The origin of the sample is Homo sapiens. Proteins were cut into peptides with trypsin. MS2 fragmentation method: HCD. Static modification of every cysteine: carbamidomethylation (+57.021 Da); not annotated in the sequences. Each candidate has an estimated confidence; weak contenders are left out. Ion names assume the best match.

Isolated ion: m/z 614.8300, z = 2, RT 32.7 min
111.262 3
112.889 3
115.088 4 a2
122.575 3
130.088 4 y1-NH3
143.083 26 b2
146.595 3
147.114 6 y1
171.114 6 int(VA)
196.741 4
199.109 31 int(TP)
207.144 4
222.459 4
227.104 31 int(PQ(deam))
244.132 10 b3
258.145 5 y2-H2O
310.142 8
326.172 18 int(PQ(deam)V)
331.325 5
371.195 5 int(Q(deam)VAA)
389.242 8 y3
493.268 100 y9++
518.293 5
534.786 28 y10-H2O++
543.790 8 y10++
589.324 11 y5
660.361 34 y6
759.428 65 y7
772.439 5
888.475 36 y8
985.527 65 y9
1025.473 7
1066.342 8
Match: AATPQ(deam)VAAELEK
How sure: near certain, 99%
Elemental formula: C53H89N13O20; Monoisotopic mass: 1227.6347 Da; Mass error: +8.8 ppm; Cleavages seen: 8 of 11; Protein: Pseudouridylate synthase TRUB2, mitochondrial (TRUB2, O95900); Neutral mass: 1227.645 Da